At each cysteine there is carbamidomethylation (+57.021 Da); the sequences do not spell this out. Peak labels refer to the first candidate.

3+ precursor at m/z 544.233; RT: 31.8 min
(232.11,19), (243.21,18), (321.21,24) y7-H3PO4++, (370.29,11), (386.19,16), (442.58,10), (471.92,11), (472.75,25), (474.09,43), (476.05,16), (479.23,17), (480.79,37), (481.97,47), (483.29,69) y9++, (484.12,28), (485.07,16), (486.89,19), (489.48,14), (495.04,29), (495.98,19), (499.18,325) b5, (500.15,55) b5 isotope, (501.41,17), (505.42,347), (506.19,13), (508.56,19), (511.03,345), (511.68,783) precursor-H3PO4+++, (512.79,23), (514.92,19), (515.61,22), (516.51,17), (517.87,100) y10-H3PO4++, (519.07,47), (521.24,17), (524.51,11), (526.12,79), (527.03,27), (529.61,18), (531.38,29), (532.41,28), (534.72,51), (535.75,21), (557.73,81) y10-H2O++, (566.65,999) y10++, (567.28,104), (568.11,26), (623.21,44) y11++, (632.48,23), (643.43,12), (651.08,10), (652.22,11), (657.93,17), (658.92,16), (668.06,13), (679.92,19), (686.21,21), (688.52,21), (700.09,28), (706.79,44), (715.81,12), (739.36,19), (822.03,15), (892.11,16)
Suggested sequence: VTNAIS(ph)PESS(ph)PGVGR (0.95)
Modifications: phosphorylation on S6 and phosphorylation on S10; Share of listed intensity explained: 56%; Protein match: Pericentriolar material 1 protein (Pcm1, Q9R0L6); Residues: 60-74; Residues the ladder does not order: V1-A4, P7-R15

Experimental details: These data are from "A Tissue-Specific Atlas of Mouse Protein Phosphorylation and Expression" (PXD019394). Sample species: Mus musculus. Sample details: run type: fraction series; material: testis; extract: phosphopeptides, SCX-IMAC enrichment; fraction: 2. The proteins were cleaved with trypsin. The fragmentation method was CID, and the measurements were made on LTQ Orbitrap. MS2 resolution: low (0.5 m/z tolerance).